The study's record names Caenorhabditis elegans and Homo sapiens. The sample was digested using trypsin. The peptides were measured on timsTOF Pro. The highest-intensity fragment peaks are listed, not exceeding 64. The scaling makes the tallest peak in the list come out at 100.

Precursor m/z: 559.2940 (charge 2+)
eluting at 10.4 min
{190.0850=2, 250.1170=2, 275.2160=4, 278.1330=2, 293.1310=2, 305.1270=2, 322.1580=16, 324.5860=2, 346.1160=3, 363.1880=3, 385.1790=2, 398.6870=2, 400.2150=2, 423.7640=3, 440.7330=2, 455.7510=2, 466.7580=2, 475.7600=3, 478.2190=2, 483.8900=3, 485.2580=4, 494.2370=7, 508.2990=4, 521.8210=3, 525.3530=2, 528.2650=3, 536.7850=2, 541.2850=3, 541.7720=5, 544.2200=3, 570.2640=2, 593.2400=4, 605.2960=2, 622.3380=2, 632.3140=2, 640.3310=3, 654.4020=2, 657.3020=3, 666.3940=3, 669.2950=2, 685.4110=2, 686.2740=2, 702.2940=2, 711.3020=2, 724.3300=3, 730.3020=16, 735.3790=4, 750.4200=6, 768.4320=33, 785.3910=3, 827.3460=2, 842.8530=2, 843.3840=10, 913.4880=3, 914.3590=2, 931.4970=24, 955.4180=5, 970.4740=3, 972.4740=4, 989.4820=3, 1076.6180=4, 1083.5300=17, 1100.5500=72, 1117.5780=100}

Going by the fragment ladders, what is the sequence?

With m/z 559.2940 and charge 2+, the precursor has a neutral mass of 1116.573 Da.

Reading from the C-terminal end, the y series starts at water plus a proton (19.018):
y(n) 525.3530: +506.3352 = unidentified residues
y(n) 654.4020: +129.0490 = E
y(n) 768.4320: +114.0300 = N
y(n) 931.4970: +163.0650 = Y
From the last y ion to the intact peptide (MH+): 186.08 = W

The b series is read from the N-terminus and starts from a proton (1.007):
b(n) 593.2400: +592.2327 = unidentified residues
b(n) 730.3020: +137.0620 = H
b(n) 843.3840: +113.0820 = L/I
From the final b ion to the full peptide (MH+, water subtracted): 256.19 = possibly K + K

These steps get as far as WYNEHL{256.19}, leaving the gaps open. I and L are not distinguished.

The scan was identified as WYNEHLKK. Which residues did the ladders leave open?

Gap 256.19 -> KK (256.190)
The peptide's calculated mass is 1116.572 Da.

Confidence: confident, 99%
Peak annotations: 768.4320 -> y6; 931.4970 -> y7; 730.3020 -> b5; 322.1580 -> a2; 843.3840 -> b6; 494.2370 -> NEHL internal; 750.4200 -> y6-H2O; 593.2400 -> b4; 913.4880 -> y7-H2O; 544.2200 -> YNEH internal; 525.3530 -> y4; 654.4020 -> y5